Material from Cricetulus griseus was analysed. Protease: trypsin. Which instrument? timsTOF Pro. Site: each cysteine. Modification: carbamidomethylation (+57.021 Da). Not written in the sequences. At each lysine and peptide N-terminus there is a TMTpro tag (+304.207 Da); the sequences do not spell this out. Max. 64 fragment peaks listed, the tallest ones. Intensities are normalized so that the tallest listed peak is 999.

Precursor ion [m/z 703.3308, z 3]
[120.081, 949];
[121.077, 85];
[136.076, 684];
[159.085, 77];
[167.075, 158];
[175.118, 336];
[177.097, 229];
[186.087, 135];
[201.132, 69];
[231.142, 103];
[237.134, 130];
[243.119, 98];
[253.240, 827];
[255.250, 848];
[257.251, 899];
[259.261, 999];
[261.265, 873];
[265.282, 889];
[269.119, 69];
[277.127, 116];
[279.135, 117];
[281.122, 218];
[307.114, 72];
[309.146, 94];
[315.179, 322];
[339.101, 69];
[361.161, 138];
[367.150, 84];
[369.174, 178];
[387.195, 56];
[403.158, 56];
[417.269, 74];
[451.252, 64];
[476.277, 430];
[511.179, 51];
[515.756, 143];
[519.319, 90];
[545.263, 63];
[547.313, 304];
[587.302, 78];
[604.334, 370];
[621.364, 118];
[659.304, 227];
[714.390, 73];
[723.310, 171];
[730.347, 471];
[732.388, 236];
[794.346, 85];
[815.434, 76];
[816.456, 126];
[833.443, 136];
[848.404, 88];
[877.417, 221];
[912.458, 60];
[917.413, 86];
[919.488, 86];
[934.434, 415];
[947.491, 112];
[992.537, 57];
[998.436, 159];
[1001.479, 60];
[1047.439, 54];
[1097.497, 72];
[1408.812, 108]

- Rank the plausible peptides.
  GNAGQTNYGFANSAM[+15.9949]ER 0.99

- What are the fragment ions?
  120.081 (immonium F), 136.076 (immonium Y), 175.118 (y1), 387.195 (y3-CH4SO), 476.277 (b2), 519.319 (a3), 545.263 (y5-CH4SO), 547.313 (b3), 587.302 (b4-NH3), 604.334 (b4), 714.390 (b5-H2O), 723.310 (y6), 730.347 (y7-CH4SO), 732.388 (b5), 794.346 (y7), 815.434 (b6-H2O), 833.443 (b6), 877.417 (y8-CH4SO), 919.488 (a7), 934.434 (y9-CH4SO), 947.491 (b7), 998.436 (y9), 1097.497 (y10-CH4SO)

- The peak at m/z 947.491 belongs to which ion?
  m/z 947.491 is b7: the first 7 residues (GNAGQTN), charge 1+.